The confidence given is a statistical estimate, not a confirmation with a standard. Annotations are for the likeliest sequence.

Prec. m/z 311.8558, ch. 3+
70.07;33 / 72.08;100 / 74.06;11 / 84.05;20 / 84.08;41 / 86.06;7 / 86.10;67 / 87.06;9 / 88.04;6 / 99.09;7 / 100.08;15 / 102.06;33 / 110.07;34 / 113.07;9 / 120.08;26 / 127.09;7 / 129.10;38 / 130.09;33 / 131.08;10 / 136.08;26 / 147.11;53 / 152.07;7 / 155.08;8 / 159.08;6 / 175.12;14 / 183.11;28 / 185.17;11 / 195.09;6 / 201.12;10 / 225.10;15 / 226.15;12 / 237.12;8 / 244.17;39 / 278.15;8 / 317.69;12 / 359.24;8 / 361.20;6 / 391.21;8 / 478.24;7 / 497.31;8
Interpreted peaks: {"y(1)": 147.11, "y(1)^2": 74.06, "y(2)": 244.17, "y(5)": 497.31, "y(6)^2": 317.69, "y(7)^2": 361.20, "y(1)-18": 129.10, "y(1)-17": 130.09, "y(2)-18": 226.15, "a(2)": 185.17, "internal GP-28": 127.09, "internal GP": 155.08, "internal LS-18": 183.11, "internal HG": 195.09, "internal LS": 201.12, "internal SH": 225.10, "internal HGPV": 391.21, "immonium P": 70.07, "immonium V": 72.08, "immonium K-17": 84.08, "immonium L/I": 86.10, "immonium H": 110.07}
Peptide call: VLSHGPVPK
Match confidence: 0.99
PTMs: none
Formula: C43H72N12O11
Calculated monoisotopic mass: 932.5444 Da
Error: +1.3 ppm
Intensity explained: 72%
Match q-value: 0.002
Organism: Caenorhabditis elegans
Precursor neutral mass: 932.546 Da

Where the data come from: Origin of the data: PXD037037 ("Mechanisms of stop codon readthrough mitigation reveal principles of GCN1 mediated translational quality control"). Species listed for the study: Caenorhabditis elegans and Homo sapiens. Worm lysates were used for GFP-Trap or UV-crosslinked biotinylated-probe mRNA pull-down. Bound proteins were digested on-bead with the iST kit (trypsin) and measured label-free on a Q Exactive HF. The digestion used trypsin. MS2 spectra: HCD, acquired on Q Exactive HF.